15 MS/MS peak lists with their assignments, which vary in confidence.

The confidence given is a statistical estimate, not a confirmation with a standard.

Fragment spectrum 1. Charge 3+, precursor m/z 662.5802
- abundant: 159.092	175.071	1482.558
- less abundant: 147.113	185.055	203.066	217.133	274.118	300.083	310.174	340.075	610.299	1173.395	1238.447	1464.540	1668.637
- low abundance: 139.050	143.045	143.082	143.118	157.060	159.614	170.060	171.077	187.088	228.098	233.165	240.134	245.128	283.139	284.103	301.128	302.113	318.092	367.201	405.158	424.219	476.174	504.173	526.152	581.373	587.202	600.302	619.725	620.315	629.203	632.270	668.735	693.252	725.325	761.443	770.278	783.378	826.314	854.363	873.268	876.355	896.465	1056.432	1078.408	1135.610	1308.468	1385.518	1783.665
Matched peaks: 147.113 y1, 310.174 y2, 424.219 y3, 610.299 y4, 725.325 y5, 854.363 y6, 1078.408 y8, 1238.447 y9, 619.725 y9++, 1385.518 y10, 693.252 y10++, 1482.558 y11, 1668.637 y12, 1783.665 y13, 203.066 b2, 318.092 b3, 504.173 b4, 1464.540 y11-H2O, 826.314 y12-NH3++, 185.055 b2-H2O, 300.083 b3-H2O, 175.071 a2, 476.174 a4, 217.133 PF-CO internal, 245.128 PF internal, 274.118 DW-CO internal, 301.128 WN internal, 302.113 DW internal, 405.158 PFC[Carbamidomethyl] internal, 629.203 PFC[Carbamidomethyl]SD[Cation:Na] internal, 159.092 imm W
Proposed peptide: DSDWPFC[Carbamidomethyl]SDEDWNYK with a sodium ion in place of a proton (+21.982 Da) (unlocalised) (confidence 0.90)

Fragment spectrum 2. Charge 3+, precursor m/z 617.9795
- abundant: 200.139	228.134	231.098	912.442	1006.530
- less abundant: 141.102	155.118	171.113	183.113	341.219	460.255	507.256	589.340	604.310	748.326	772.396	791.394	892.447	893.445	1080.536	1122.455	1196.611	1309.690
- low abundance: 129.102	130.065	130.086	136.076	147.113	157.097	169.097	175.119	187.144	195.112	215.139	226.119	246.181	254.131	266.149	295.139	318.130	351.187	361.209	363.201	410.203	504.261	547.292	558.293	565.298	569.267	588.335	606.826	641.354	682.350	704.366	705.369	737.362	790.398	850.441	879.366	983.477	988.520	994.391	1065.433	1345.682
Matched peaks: 231.098 y2, 912.442 y8, 983.477 y9, 1080.536 y10, 1345.682 y13, 410.203 b4, 507.256 b5, 604.310 b6, 772.396 b8, 295.139 b3-H2O, 157.097 a2, 266.149 PPA internal, 363.201 PPPA internal, 460.255 PPPPA internal, 569.267 PARDE internal, 682.350 PARDEL internal
Proposed peptide: SPQPPPPAPAPARDELPD (confidence 0.90)

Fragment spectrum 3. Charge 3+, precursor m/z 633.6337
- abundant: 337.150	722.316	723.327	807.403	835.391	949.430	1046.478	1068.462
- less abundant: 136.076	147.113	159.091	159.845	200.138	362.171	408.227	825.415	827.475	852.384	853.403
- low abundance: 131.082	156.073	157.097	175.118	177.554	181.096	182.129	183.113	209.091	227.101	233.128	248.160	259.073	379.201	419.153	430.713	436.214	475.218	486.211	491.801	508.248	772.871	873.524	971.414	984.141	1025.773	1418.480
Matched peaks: nothing assigned
Proposed peptide: no confident match

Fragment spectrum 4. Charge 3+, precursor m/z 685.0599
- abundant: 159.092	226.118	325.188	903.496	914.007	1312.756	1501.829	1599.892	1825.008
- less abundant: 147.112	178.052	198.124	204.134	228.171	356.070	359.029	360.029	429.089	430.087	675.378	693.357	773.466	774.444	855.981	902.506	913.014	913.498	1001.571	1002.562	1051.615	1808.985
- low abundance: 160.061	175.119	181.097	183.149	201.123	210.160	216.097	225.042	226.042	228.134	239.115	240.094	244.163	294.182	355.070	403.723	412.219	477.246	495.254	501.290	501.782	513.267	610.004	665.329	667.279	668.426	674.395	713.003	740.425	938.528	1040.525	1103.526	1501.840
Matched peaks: 147.112 y1, 204.134 y2, 675.378 y6, 774.444 y7, 903.496 y8, 1002.562 y9, 501.782 y9++, 1501.829 y14, 913.498 y17++, 228.171 b2, 740.425 b7, 938.528 b9, 1051.615 b10, 855.981 y16-H2O++, 1808.985 y17-NH3, 210.160 b2-H2O, 325.188 VPQ internal, 412.219 PQVS internal, 513.267 PQVST internal, 914.007 y17++ M+1
Proposed peptide: KVPQVSTPTLVEVSRN[Deamidated]LGK (confidence 0.90)

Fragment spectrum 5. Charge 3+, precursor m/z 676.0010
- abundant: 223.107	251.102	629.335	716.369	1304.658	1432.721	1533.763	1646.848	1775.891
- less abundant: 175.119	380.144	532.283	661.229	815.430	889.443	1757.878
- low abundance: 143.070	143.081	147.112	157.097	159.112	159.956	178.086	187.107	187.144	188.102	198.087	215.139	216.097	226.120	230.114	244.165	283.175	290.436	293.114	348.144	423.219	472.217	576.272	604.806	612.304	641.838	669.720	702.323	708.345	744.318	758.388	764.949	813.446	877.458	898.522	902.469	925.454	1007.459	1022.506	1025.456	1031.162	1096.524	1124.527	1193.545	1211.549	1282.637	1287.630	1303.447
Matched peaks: nothing assigned
Proposed peptide: unknown

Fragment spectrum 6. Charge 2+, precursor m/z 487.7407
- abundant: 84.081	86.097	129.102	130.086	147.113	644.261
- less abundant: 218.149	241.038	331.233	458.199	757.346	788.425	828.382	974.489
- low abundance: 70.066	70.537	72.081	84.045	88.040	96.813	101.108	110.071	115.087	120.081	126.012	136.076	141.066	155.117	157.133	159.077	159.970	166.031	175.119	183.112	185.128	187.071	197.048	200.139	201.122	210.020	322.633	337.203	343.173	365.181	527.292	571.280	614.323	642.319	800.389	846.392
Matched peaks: 147.113 y1, 218.149 y2, 331.233 y3, 846.392 y7, 644.261 b5, 322.633 b5++, 757.346 b6, 828.382 b7, 130.086 y1-NH3, 201.122 y2-NH3, 101.108 a1, 800.389 a7, 974.489 p, 84.081 imm K-NH3, 86.097 imm L/I, 120.081 imm F
Proposed peptide: KC[Carbamidomethyl]FEGIAK with a sodium ion in place of a proton (+21.982 Da) (unlocalised) (confidence 0.90)

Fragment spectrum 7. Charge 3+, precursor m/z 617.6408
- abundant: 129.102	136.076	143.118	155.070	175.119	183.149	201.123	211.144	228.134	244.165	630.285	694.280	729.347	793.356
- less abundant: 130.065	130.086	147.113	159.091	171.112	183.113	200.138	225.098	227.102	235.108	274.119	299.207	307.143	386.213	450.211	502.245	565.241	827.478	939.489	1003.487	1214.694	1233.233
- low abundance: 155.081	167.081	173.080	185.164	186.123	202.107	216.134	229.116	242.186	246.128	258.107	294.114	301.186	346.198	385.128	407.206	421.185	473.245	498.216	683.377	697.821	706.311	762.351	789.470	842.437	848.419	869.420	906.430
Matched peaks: 175.119 y1, 450.211 y3, 565.241 y4, 694.280 y5, 793.356 y6, 906.430 y7, 1003.487 y8, 502.245 y8++, 171.112 b1, 299.207 b2, 848.419 b6, 473.245 b7++, 386.213 y3-CH4SO, 274.119 y4-H2O++, 630.285 y5-CH4SO, 729.347 y6-CH4SO, 842.437 y7-CH4SO, 939.489 y8-CH4SO, 143.118 a1, 421.185 SWF internal, 159.091 imm W
Proposed peptide: [Carbamidomethyl]-LKSWFEPLVEDM[Oxidation]QR (confidence 0.45); else LK[Carbamidomethyl]SWFEPLVEDM[Oxidation]QR (confidence 0.20); else LKSWFE[Carbamidomethyl]PLVEDM[Oxidation]QR (confidence 0.05); else something unlisted (confidence 0.30)

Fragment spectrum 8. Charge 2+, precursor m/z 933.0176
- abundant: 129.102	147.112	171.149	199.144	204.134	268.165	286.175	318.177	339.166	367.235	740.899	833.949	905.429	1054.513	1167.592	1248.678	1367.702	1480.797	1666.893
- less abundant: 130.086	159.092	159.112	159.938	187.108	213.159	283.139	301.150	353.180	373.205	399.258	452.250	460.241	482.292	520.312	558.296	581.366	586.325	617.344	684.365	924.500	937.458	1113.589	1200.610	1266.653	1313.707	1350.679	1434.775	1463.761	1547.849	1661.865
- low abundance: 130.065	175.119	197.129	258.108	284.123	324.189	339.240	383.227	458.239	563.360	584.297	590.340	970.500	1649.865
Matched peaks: 147.112 y1, 204.134 y2, 318.177 y3, 617.344 y5, 1054.513 y8, 1167.592 y9, 584.297 y9++, 1266.653 y10, 1367.702 y11, 684.365 y11++, 1480.797 y12, 740.899 y12++, 1666.893 y14, 833.949 y14++, 199.144 b2, 286.175 b3, 1248.678 b11, 1434.775 b12, 1547.849 b13, 129.102 y1-H2O, 130.086 y1-NH3, 187.108 y2-NH3, 301.150 y3-NH3, 1350.679 y11-NH3, 1463.761 y12-NH3, 1649.865 y14-NH3, 268.165 b3-H2O, 367.235 b4-H2O, 581.366 b6-H2O, 171.149 a2, 924.500 p-NH3++, 213.159 VL internal, 399.258 VSVL internal, 159.092 imm W
Proposed peptide: VVSVLTVLH[Carbamidomethyl]QDWLNGK (confidence 0.55); else VVSVLTVLHQD[Carbamidomethyl]WLNGK (confidence 0.15); else something unlisted (confidence 0.30)

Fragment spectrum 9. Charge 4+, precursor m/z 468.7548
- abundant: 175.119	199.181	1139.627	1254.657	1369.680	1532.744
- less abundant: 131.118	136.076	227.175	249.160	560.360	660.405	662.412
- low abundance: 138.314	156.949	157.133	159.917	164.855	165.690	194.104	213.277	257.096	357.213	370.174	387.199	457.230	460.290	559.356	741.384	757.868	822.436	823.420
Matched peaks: 175.119 y1, 387.199 y3, 194.104 y3++, 741.384 y7, 1139.627 y10, 1254.657 y11, 1369.680 y12, 457.230 y12+++, 1532.744 y13, 823.420 y14++, 227.175 b2, 370.174 y3-NH3, 757.868 y13-H2O++, 199.181 a2, 136.076 imm Y
Proposed peptide: LLIYDN[Deamidated]NKRPSGIPDR (confidence 0.70); else LLIYDNN[Deamidated]KRPSGIPDR (confidence 0.25)

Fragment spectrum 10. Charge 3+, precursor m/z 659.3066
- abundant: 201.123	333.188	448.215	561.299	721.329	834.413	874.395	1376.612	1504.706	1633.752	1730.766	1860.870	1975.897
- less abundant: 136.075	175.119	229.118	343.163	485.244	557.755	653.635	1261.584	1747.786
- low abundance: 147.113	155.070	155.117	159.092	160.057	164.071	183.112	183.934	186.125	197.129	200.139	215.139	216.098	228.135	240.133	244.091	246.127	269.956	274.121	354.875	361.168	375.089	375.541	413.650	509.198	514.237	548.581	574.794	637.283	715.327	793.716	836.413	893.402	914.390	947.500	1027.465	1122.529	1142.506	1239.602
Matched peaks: nothing assigned
Proposed peptide: no confident match

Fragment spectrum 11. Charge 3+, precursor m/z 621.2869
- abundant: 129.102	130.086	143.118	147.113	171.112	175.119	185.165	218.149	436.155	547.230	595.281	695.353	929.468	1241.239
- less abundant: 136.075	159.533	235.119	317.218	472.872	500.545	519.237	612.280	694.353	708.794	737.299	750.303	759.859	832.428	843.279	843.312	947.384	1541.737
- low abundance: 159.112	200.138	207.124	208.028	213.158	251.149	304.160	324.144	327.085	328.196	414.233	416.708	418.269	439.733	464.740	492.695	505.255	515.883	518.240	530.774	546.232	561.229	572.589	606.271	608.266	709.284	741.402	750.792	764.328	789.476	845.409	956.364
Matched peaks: 147.113 y1, 218.149 y2, 317.218 y3, 159.112 y3++, 418.269 y4, 741.402 y6, 439.733 y7++, 759.859 y12++, 436.155 b7++, 492.695 b8++, 561.229 b9++, 129.102 y1-H2O, 130.086 y1-NH3, 200.138 y2-H2O
Proposed peptide: M[Oxidation]D[Dehydrated]VC[Carbamidomethyl]ETHLHWHTVAK (confidence 0.85); else something unlisted (confidence 0.15)

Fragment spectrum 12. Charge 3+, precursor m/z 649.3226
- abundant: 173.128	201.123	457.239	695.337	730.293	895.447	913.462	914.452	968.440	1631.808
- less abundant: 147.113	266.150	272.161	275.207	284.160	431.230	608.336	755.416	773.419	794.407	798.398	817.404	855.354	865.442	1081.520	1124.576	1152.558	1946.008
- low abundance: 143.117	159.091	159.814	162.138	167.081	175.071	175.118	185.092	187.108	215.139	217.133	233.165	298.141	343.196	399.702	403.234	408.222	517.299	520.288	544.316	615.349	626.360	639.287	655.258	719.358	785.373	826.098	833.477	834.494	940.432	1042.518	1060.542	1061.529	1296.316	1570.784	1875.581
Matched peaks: 147.113 y1, 275.207 y2, 695.337 y6, 794.407 y7, 865.442 y8, 855.354 b7, 968.440 b8, 1081.520 b9, 1152.558 b10, 187.108 y3-NH3++, 298.141 b3-H2O, 175.071 a2, 940.432 a8, 159.091 imm W
Proposed peptide: DSITTWEILAVSMSDKK and a sodium ion in place of a proton (+21.982 Da), position not fixed by the fragments (confidence 0.40); else something unlisted (confidence 0.60)

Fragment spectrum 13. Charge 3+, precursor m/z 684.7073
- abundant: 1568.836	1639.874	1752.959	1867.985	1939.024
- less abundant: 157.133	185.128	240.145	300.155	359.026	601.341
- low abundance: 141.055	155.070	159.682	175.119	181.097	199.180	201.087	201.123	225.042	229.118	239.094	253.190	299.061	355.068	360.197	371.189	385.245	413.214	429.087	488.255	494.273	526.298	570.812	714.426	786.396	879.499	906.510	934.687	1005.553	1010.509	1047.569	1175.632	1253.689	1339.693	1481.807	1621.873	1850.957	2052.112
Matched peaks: nothing assigned
Proposed peptide: unassigned

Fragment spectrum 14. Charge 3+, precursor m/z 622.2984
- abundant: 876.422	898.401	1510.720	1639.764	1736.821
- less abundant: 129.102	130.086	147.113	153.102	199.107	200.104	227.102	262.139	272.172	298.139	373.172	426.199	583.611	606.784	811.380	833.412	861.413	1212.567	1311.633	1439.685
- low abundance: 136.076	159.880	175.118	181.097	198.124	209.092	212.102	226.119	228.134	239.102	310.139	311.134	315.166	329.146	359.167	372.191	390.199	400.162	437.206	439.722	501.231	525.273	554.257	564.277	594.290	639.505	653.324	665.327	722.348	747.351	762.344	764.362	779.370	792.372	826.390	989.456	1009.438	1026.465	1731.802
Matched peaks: 147.113 y1, 1736.821 y18, 876.422 b9, 989.456 b10, 129.102 y1-H2O, 130.086 y1-NH3, 315.166 y3-H2O, 501.231 y5-NH3, 554.257 b6-NH3, 665.327 b14-H2O++, 226.119 PGA internal
Proposed peptide: QGP[Oxidation]KGSTGFP[Oxidation]GFPGANGEK (confidence 0.15); else QGP[Oxidation]KGSTGFPGFP[Oxidation]GANGEK (confidence 0.10); else something unlisted (confidence 0.75)

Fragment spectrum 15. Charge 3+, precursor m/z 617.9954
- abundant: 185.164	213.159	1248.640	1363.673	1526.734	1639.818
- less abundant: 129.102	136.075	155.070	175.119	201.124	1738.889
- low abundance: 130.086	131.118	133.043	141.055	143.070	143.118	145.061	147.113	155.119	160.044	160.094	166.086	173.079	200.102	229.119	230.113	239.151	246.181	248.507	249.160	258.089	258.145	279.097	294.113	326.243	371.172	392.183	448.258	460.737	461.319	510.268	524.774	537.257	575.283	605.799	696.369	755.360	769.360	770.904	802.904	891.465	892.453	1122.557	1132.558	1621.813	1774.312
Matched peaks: nothing assigned
Proposed peptide: not identified

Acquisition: Material from Homo sapiens was analysed. Proteins were proteolysed with trypsin. Mass spectrometer used: Q Exactive. Charge deconvolution was applied to those fragments whose charge was readable.